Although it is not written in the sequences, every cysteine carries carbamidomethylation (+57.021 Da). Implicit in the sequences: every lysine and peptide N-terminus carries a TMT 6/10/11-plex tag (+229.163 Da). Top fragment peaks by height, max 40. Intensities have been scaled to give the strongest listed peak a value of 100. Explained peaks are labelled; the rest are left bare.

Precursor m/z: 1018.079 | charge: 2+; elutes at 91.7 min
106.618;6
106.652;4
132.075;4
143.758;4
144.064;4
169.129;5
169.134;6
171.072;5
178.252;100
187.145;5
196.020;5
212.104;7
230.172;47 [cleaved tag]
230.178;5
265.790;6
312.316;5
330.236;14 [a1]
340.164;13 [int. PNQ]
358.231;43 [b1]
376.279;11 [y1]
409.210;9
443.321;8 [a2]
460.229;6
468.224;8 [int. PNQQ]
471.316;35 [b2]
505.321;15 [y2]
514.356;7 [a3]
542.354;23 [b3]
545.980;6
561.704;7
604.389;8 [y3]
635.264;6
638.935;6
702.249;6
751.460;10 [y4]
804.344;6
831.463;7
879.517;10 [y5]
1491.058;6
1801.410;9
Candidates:
#1 QLAPNQQFQFVEK	0.99
Intensity explained: 51%
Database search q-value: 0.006
From protein: Uroporphyrinogen decarboxylase (URO-D) domain-containing protein (Dhaf_2932, B8FYN2)
Protein positions: 103-115
Observed mass: 2034.143 Da

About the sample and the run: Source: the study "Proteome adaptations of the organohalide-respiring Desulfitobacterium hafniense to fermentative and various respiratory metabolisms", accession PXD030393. The sample was prepared from Desulfitobacterium hafniense DCB-2. The sample: strain: DCB-2; material: cells; extract: OFF-Gel peptide fraction; fraction: 07. Enzyme: trypsin. Data were collected with HCD fragmentation on Orbitrap Fusion Lumos.